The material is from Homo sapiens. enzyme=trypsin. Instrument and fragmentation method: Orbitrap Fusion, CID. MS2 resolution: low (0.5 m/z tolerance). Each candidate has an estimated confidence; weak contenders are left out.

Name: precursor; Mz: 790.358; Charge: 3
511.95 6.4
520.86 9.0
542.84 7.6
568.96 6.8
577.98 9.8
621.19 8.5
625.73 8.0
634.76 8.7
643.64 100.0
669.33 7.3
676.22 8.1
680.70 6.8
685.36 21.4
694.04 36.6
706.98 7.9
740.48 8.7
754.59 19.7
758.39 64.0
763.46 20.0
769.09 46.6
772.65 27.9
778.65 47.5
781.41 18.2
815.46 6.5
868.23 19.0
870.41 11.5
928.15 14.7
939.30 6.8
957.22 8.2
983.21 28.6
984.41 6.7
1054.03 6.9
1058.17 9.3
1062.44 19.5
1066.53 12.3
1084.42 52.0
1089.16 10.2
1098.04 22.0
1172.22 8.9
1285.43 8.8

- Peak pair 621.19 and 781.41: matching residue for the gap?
  The distance between the peaks is 160.22, which fits the residue mass of cysteine (C) with carbamidomethylation, 160.03.

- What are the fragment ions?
    621.19 y5
  781.41 y6
  868.23 y7
  983.21 y8
  1084.42 y9
  542.84 y9^2
  706.98 y12^2
  669.33 b3
  870.41 b5
  957.22 b6
  1058.17 b7
  1172.22 b8
  1285.43 b9
  643.64 b9^2
  694.04 b10^2
  1062.44 b16^2
  1098.04 b17^2

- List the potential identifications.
  (tmt)-EYFNSSTNLTDSC(cam)M(ox)DLAR (prob. 0.99)